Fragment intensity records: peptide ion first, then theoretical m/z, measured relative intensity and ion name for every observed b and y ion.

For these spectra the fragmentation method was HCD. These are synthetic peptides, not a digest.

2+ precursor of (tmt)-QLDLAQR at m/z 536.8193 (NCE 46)
175.119  500 y1 / 303.178  60 y2 /
358.229  340 b1 / 374.215  70 y3 /
471.313  130 b2 / 487.299  509 y4 /
586.340  999 b3 / 602.326  50 y5 /
699.424  200 b4 / 715.410  60 y6 /
770.461  60 b5

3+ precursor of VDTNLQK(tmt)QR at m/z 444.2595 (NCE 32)
175.119  200 y1 / 215.103  80 b2 /
303.178  20 y2 / 330.721  30 y3 2+ /
394.751  100 y4 2+ / 451.293  130 y5 2+ /
508.314  200 y6 2+ / 558.838  799 y7 2+ /
616.351  999 y8 2+ / 788.494  20 y4

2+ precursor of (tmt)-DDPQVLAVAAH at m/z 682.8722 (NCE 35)
156.077  999 y1 / 227.114  300 y2 /
298.151  150 y3 / 345.197  80 b1 /
397.219  60 y4 / 460.224  519 b2 /
468.257  30 y5 / 557.277  10 b3 /
581.341  20 y6 / 685.335  320 b4 /
784.404  390 b5 / 897.488  180 b6 /
905.520  30 y9 / 968.525  290 b7 /
1067.593  130 b8 / 1138.631  120 b9 /
1209.668  70 b10

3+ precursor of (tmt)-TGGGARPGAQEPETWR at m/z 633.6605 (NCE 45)
175.119  999 y1 / 331.218  120 b1 /
361.198  120 y2 / 365.214  30 b6 2+ /
388.239  60 b2 / 442.251  50 b8 2+ /
445.261  80 b3 / 462.246  280 y3 /
477.770  70 b9 2+ / 502.282  330 b4 /
541.799  90 b10 2+ / 573.319  180 b5 /
591.289  30 y4 / 606.320  250 b11 2+ /
654.847  30 b12 2+ / 688.341  549 y5 /
719.368  110 b13 2+ / 784.882  40 y15 2+ /
817.384  100 y6 / 945.442  50 y7 /
1016.480  60 y8 / 1073.501  110 y9 /
1170.554  330 y10 / 1211.633  30 b11

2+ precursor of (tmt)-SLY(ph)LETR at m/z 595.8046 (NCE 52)
175.119  989 y1 / 276.167  989 y2 /
317.202  959 b1 / 405.209  70 y3 /
430.286  999 b2 / 518.293  50 y4 /
673.316  310 b3 / 761.323  20 y5 /
786.400  20 b4

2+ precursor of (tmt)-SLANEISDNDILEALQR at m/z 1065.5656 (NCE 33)
175.119  699 y1 / 303.178  200 y2 /
317.202  889 b1 / 416.262  190 y3 /
430.286  929 b2 / 487.299  979 y4 /
501.323  849 b3 / 615.366  470 b4 /
616.341  280 y5 / 729.425  210 y6 /
744.409  999 b5 / 842.509  819 y7 /
857.493  639 b6 / 944.525  130 b7 /
957.536  70 y8 / 1059.552  490 b8 /
1071.579  589 y9 / 1173.595  50 b9 /
1186.606  90 y10 / 1273.638  350 y11 /
1288.622  330 b10 / 1386.722  190 y12 /
1401.706  80 b11 / 1514.790  40 b12 /
1515.765  70 y13 / 1629.808  80 y14 /
1643.833  40 b13 / 1700.845  50 y15 /
1714.870  20 b14

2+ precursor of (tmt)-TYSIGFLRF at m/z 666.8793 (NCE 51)
166.086  40 y1 / 322.187  70 y2 /
331.218  380 b1 / 435.271  80 y3 /
494.281  380 b2 / 581.313  999 b3 /
639.361  50 y5 / 694.397  220 b4 /
751.419  509 b5 / 839.477  20 y7 /
898.487  50 b6 / 1002.541  30 y8

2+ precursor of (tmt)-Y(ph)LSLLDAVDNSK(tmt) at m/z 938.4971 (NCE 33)
376.276  370 y1 / 463.308  240 y2 /
473.200  500 b1 / 577.351  999 y3 /
586.284  280 b2 / 673.316  210 b3 /
692.378  400 y4 / 786.400  270 b4 /
791.446  170 y5 / 862.483  819 y6 /
899.484  350 b5 / 977.510  380 y7 /
1014.511  879 b6 / 1085.548  160 b7 /
1090.594  260 y8 / 1184.617  160 b8 /
1203.678  90 y9 / 1290.710  180 y10 /
1299.644  320 b9 / 1403.794  150 y11 /
1413.686  50 b10 / 1500.719  30 b11

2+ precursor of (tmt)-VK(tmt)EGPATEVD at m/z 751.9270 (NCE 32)
134.045  10 y1 / 233.113  40 y2 /
329.239  40 b1 / 485.310  20 b5 2+ /
520.829  160 b6 2+ / 571.353  190 b7 2+ /
631.293  10 y6 / 635.874  999 b8 2+ /
685.408  460 b9 2+ / 686.497  20 b2 /
688.315  20 y7 / 815.539  40 b3 /
872.561  30 b4 / 1040.651  20 b6 /
1174.615  20 y9 / 1270.741  10 b8

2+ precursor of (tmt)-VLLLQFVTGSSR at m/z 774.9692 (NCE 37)
175.119  280 y1 / 262.151  50 y2 /
329.239  999 b1 / 349.183  30 y3 /
406.204  120 y4 / 442.323  829 b2 /
507.252  140 y5 / 555.407  759 b3 /
606.321  110 y6 / 668.491  430 b4 /
753.389  220 y7 / 796.549  569 b5 /
881.448  360 y8 / 943.618  290 b6 /
994.532  539 y9 / 1042.686  130 b7 /
1107.616  470 y10 / 1143.734  50 b8 /
1200.755  20 b9 / 1220.700  749 y11 /
1287.787  20 b10